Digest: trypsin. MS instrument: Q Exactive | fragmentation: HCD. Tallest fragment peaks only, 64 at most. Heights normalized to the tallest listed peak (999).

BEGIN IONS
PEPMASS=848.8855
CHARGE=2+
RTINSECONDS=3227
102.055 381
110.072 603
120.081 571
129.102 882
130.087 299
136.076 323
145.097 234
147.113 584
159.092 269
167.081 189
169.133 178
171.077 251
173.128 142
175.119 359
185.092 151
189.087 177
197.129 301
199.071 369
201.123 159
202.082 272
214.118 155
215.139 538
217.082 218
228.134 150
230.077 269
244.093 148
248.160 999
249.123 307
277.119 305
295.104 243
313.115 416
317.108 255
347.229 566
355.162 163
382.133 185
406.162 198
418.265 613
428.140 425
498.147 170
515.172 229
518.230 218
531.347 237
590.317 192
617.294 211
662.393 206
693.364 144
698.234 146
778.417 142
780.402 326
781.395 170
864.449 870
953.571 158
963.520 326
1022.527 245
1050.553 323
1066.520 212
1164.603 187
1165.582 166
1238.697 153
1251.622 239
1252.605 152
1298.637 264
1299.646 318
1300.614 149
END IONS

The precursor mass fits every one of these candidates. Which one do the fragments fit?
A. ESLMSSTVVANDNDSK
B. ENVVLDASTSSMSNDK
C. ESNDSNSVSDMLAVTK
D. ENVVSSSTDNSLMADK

The answer is ESNDSNSVSDMLAVTK, option C.

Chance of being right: 0.99
Fragment matches: 147.11 = y1, 248.16 = y2, 347.23 = y3, 418.27 = y4, 531.35 = y5, 662.39 = y6, 864.45 = y8, 963.52 = y9, 1050.55 = y10, 1164.60 = y11, 1251.62 = y12, 217.08 = b2, 129.10 = y1-H2O, 130.09 = y1-NH3, 199.07 = b2-H2O, 313.12 = b3-H2O, 428.14 = b4-H2O, 515.17 = b5-H2O, 102.06 = a1, 189.09 = a2, 173.13 = internal VT-CO, 201.12 = internal VT, 202.08 = internal SN, 230.08 = internal ND, 317.11 = internal SND